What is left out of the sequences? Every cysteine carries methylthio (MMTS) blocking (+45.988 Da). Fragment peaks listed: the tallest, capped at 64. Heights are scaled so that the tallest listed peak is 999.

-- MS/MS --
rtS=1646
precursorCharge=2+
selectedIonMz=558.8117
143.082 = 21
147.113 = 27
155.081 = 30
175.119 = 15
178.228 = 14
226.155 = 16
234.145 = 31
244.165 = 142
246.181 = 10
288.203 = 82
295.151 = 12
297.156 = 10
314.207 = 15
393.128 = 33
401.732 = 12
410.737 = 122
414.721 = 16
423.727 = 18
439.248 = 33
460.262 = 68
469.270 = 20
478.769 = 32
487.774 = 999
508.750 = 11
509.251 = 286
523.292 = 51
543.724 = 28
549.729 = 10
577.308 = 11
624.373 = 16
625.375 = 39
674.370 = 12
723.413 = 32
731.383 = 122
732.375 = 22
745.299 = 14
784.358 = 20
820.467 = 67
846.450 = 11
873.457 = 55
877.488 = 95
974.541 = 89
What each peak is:
| m/z | ion |
|---|---|
| 147.113 | y(1) |
| 244.165 | y(2) |
| 723.413 | y(6) |
| 820.467 | y(7) |
| 410.737 | y(7)^2 |
| 877.488 | y(8) |
| 439.248 | y(8)^2 |
| 974.541 | y(9) |
| 487.774 | y(9)^2 |
| 523.292 | y(10)^2 |
| 143.082 | b(2) |
| 297.156 | b(4) |
| 873.457 | b(9) |
| 226.155 | y(2)-H2O |
| 401.732 | y(7)-H2O^2 |
| 478.769 | y(9)-H2O^2 |
| 155.081 | internal PG |
| 577.308 | internal PPRPE |
Putative peptide: AAPGPPRPEPK
Assignment confidence: 0.99
Modified residues: none
Chemical formula: C50H81N15O14
Calculated mass: 1115.6087 Da
Intensity explained: 67%
Bonds covered: 7 of 10
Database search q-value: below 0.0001
Protein match: Inactive tyrosine-protein kinase PRAG1 (Prag1, Q571I4)
Position in protein: 400-410
Measured neutral mass: 1115.609 Da
Residues whose order the peaks leave open: P6-E9

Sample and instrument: Biological source: Mus musculus. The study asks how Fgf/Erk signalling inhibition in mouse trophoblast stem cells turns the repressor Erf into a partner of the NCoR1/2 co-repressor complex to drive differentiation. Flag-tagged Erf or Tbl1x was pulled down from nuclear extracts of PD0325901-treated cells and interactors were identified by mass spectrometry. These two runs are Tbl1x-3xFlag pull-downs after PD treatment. Experimental condition: strain: TSGFP trophoblast stem cell line; material: trophoblast stem cells; genotype: Tbl1x-3xFlag overexpression; treatment: PD0325901; dose: 3 µM; extract: anti-FLAG co-immunoprecipitation of nuclear extract, on-bead digest; method: Orbitrap Fusion Lumos. The protease used was trypsin. These are HCD spectra.